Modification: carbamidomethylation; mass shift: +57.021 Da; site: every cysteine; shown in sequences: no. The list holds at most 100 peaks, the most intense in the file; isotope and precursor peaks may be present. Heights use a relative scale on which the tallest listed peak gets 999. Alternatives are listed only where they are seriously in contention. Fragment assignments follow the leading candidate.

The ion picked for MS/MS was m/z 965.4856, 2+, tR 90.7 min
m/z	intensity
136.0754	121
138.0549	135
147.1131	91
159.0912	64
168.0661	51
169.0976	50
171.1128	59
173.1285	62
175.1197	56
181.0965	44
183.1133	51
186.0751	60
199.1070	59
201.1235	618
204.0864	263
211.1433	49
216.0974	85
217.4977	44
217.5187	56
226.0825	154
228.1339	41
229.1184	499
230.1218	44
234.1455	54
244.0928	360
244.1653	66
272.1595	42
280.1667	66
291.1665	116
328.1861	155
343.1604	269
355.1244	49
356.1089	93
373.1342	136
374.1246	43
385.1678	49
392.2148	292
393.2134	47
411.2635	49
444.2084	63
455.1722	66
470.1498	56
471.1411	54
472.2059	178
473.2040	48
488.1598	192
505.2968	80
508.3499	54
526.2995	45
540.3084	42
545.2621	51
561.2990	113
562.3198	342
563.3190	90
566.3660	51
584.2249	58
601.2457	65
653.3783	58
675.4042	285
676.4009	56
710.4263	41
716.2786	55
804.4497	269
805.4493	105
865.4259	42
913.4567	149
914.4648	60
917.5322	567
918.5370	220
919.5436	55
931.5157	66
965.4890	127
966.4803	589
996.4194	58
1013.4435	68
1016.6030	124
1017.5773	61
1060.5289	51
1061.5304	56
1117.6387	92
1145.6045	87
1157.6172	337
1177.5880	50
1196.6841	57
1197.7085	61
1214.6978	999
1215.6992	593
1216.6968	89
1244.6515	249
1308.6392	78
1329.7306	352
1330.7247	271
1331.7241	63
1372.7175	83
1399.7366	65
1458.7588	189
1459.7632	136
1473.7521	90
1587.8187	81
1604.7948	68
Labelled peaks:
147.1131  y1
171.1128  internal LG
181.0965  internal PT-H2O
199.1070  internal PT
201.1235  a2
216.0974  internal NE-CO
226.0825  internal NE-H2O
228.1339  internal LN
229.1184  b2
230.1218  b2 isotope
234.1455  y2
244.0928  internal NE
272.1595  internal GIT
291.1665  y3
343.1604  b3
355.1244  internal NEE-H2O
373.1342  internal NEE
392.2148  y4
411.2635  internal PTVL
444.2084  a4
455.1722  b4-NH3
472.2059  b4
488.1598  internal NEED
505.2968  y5
562.3198  y6
563.3190  y6 isotope
584.2249  b5-NH3
601.2457  b5
675.4042  y7
716.2786  b6
804.4497  y8
805.4493  y8 isotope
917.5322  y9
918.5370  y9 isotope
919.5436  y9 2nd isotope
965.4890  p^2
996.4194  b9-NH3
1013.4435  b9
1016.6030  y10
1117.6387  y11
1196.6841  y12-H2O
1214.6978  y12
1215.6992  y12 isotope
1216.6968  y12 2nd isotope
1329.7306  y13
1330.7247  y13 isotope
1331.7241  y13 2nd isotope
1458.7588  y14
1459.7632  y14 isotope
1587.8187  y15
Peptide call: DLNEEDPTVLELGITGSK
Reliability: secure, 99%
Modified residues: none | Monoisotopic mass: 1928.9579 Da | Bonds covered: 16 of 17 | Source protein: Serum paraoxonase/arylesterase 1 (PON1, P27169) | Position in protein: 89-106 | Protein's organism: Homo sapiens | Observed mass: 1928.957 Da

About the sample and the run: Organism: Homo sapiens. Conditions of this sample: material: wound fluid; clinical group: fingertip amputation wound; treatment: silicone finger cap. For digestion, trypsin was used. Data acquired on Q Exactive HF.